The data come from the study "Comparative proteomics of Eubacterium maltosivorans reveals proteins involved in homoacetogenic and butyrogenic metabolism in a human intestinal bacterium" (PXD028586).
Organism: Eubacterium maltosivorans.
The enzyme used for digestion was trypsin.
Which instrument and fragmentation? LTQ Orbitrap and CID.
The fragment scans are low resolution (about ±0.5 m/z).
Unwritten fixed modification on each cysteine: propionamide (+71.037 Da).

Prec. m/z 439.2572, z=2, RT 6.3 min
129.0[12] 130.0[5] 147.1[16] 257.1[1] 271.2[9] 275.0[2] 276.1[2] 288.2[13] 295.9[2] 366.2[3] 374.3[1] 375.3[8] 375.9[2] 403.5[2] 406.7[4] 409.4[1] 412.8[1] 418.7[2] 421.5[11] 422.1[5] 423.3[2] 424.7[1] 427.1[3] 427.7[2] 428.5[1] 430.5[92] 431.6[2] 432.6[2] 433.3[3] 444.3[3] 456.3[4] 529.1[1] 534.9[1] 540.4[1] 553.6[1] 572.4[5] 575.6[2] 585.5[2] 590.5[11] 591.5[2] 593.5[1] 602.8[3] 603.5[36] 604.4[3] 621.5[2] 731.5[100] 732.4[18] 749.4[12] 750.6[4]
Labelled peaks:
ion	m/z
y1-18	129.0
y1	147.1
b2-17	271.2
b2	288.2
parent-18^2	430.5
b4	456.3
y5-18	572.4
y5	590.5
y5 13C	591.5
b5	603.5
b5 13C	604.4
b6	731.5
b6 13C	732.4
Ranked matches:
#1 MRPAFKK (0.95)
Protein: Acetyl-CoA acetyltransferase (CPZ25_015195, A0A4V1GMA6); Species: Eubacterium maltosivorans; Neutral mass: 876.500 Da